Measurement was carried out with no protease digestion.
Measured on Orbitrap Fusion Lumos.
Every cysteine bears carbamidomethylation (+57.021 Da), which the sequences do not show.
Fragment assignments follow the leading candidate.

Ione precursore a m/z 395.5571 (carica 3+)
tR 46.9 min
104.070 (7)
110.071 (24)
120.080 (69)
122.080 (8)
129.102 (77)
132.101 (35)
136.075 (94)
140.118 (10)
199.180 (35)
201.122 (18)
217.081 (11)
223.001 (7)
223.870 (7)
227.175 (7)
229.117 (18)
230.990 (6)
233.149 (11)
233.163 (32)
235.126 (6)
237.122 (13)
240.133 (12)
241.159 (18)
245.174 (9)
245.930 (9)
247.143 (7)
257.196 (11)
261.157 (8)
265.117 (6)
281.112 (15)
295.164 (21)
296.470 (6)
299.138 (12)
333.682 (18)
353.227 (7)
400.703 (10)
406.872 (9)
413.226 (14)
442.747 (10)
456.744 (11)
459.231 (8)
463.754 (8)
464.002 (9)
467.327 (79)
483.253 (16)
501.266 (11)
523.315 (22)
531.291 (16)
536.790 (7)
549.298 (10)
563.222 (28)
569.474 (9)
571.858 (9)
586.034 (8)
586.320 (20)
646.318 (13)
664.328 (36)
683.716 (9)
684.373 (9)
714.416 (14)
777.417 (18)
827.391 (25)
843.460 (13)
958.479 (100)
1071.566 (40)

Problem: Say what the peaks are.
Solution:
132.101	y1
295.164	y2
586.320	y4
714.416	y5
843.460	y6
958.479	y7
1071.566	y8
227.175	b2
413.226	y6-H2O 2+
199.180	a2
501.266	int(DEKK)
549.298	int(EKKY)
136.075	immonium Y

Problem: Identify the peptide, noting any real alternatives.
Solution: IIDEKKYYL, 99%

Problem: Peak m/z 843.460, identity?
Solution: For m/z 843.460, the assignment is y6: the last 6 residues (EKKYYL), charge 1+.

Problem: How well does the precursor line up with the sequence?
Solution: From the calculated m/z, 395.5569, an error of +0.5 ppm follows.